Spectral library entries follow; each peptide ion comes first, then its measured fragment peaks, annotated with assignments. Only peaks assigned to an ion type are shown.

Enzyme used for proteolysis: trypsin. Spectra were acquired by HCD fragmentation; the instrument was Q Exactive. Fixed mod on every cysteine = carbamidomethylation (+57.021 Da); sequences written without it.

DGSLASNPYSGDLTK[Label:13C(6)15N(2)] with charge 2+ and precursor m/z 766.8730
136.076 , 109 Y immonium
137.117 , 360 y1-H2O
145.061 , 89 a2
155.128 , 162 y1
173.056 , 148 b2
185.127 , 280 internal LA
201.124 , 118 internal SL
232.093 , 166 a3
242.078 , 343 b3-H2O
260.088 , 779 b3
355.161 , 289 b4-H2O
369.259 , 117 y3
628.337 , 320 y6
888.454 , 999 y8
1089.525 , 552 y10
1160.563 , 364 y11
Confidence: firm

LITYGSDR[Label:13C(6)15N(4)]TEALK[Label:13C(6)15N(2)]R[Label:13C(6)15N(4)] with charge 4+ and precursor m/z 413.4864
102.056 , 88 E immonium
136.076 , 597 Y immonium
185.128 , 362 y1
199.181 , 440 a2
227.176 , 78 b2
314.172 , 25 internal EAL
321.238 , 27 y2
387.548 , 20 y10(3+)
451.283 , 116 y7(2+)
505.357 , 36 y4
552.307 , 99 y9(2+)
571.815 , 125 y10-H2O(2+)
580.824 , 999 y10(2+)
662.355 , 274 y11(2+)
712.878 , 121 y12(2+)
735.442 , 36 y6
Confidence: firm